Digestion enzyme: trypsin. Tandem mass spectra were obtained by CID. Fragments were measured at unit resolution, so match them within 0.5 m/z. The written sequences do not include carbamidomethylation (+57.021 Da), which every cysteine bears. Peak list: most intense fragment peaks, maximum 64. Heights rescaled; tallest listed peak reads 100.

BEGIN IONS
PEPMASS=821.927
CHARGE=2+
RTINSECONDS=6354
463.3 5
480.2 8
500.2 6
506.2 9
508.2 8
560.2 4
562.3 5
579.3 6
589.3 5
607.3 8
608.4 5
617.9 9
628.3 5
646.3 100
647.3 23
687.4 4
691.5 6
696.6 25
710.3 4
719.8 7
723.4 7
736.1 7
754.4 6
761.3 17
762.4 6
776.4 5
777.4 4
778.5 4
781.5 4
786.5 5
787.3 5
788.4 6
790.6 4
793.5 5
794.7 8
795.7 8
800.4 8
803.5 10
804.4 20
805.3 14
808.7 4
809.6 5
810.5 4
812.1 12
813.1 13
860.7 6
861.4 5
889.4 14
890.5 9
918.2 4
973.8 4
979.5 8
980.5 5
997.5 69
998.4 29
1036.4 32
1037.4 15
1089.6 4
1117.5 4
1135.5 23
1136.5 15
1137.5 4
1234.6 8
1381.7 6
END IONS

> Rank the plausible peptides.
GFGFVVFKDPSTVDK 0.99

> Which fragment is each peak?
* 646.3 = y6
* 997.5 = b9
* 1036.4 = y9
* 998.4 = b9 iso1
* 1135.5 = y10
* 647.3 = y6 iso1
* 761.3 = y7
* 1037.4 = y9 iso1
* 1136.5 = y10 iso1
* 889.4 = y8
* 813.1 = prec-18^2+
* 617.9 = y11^2+
* 890.5 = y8 iso1
* 607.3 = b6
* 1234.6 = y11
* 979.5 = b9-18
* 508.2 = b5
* 480.2 = a5
* 754.4 = b7
* 762.4 = y7 iso1
* 579.3 = a6
* 628.3 = y6-18
* 793.5 = y14^2+
* 589.3 = b6-18
* 1117.5 = y10-18

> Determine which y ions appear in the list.
y6, y7, y8, y9, y10, y11 and y14.